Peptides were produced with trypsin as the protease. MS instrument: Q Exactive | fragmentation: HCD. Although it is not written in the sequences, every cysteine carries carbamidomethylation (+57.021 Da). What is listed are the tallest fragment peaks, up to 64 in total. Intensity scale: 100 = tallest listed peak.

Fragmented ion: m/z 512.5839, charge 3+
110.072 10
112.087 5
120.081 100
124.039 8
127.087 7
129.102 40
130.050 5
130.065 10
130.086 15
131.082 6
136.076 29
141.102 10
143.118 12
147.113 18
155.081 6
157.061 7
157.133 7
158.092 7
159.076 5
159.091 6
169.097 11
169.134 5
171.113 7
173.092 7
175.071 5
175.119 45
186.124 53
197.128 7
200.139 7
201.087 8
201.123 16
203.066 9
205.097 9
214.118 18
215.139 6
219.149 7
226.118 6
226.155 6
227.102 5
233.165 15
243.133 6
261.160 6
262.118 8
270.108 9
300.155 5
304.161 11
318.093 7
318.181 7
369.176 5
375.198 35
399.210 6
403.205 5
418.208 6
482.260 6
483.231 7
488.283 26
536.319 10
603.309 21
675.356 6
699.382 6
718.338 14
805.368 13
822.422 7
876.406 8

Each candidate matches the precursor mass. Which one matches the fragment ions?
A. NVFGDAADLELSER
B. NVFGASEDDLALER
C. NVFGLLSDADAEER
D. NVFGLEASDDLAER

Selected: D, NVFGLEASDDLAER.

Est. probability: 0.99
Fragment assignments: y1 +R = 175.119; y2 +E = 304.161; y3 +A = 375.198; y4 +L = 488.283; y5 +D = 603.309; y6 +D = 718.338; y7 +S = 805.368; y8 +A = 876.406; b2 +NV = 214.118; b4 +FG = 418.208; y1-NH3 = 158.092; a2 = 186.124; internal-AS-CO = 131.082; internal-GL-CO = 143.118; internal-AS = 159.076; internal-GL = 171.113; internal-EA-CO = 173.092; internal-SD-CO = 175.071; internal-EA = 201.087; internal-SD = 203.066; internal-FG = 205.097; internal-LE-CO = 215.139; internal-LE = 243.133; internal-GLE = 300.155; internal-SDD = 318.093; internal-FGL = 318.181; Imm-R-NH3 = 112.087; Imm-F = 120.081